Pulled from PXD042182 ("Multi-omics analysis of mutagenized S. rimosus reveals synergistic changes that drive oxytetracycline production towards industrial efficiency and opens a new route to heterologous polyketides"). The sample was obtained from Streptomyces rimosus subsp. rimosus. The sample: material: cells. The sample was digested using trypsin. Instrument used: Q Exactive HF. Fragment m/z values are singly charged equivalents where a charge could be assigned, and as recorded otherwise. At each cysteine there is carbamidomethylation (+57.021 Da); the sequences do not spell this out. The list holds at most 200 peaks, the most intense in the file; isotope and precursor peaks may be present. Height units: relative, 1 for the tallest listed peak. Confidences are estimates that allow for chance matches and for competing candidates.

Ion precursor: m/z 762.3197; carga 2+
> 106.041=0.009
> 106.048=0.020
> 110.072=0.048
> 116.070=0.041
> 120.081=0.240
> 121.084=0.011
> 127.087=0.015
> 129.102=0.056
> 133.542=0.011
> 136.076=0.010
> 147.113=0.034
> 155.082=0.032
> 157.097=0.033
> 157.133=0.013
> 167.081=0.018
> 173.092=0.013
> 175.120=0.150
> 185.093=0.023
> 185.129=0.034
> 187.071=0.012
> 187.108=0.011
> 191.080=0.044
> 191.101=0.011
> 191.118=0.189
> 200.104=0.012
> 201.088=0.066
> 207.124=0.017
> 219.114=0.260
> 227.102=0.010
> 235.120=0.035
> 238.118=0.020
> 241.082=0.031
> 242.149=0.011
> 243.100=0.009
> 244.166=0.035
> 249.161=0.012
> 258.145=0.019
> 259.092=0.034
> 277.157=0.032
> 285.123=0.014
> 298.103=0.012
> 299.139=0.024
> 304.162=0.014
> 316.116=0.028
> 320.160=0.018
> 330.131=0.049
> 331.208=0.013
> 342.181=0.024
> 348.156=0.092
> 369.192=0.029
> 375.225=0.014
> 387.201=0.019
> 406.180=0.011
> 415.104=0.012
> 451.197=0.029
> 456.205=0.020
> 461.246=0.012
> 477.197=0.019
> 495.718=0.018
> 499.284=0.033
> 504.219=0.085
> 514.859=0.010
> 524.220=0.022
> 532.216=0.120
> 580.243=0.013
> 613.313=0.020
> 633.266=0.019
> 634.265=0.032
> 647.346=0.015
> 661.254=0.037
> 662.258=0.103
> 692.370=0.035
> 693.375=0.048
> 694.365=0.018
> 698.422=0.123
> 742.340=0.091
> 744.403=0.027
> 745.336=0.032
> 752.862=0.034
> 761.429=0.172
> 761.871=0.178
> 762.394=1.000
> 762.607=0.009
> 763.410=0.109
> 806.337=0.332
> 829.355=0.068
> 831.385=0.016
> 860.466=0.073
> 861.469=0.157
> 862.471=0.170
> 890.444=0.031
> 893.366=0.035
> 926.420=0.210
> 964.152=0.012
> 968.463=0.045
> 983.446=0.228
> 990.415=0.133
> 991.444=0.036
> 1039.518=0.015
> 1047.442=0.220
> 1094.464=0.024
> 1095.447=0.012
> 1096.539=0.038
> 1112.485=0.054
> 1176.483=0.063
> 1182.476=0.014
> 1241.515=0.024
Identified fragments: 175.120: y1+ +R | 304.162: y2+ +E | 451.197: y3+ +M[Oxidation] | 580.243: y4+ +E | 806.337: y6+ +PE | 893.366: y7+ +S | 990.415: y8+ +P | 495.718: y8++ | 1047.442: y9+ +G | 524.220: y9++ | 1176.483: y10+ +E | 219.114: b2+ +FA | 348.156: b3+ +E | 477.197: b4+ +E | 387.201: y3-CH4SO+ | 742.340: y6-CH4SO+ | 926.420: y8-CH4SO+ | 983.446: y9-CH4SO+ | 1112.485: y10-CH4SO+ | 191.118: a2+ | 320.160: a3+ | 298.103: EEG-H2O internal | 316.116: EEG internal | 330.131: AEE internal | 120.081: imm. F | 121.084: imm. F M+1
Assignment: FAEEGPSPEEM[Oxidation]ER, confident, 99%
Calculated monoisotopic mass: 1522.6246 Da
Precursor mass error: +0.2 ppm
Bond coverage: 10 of 12
Residues the ladder does not order: F1-A2, P8-E9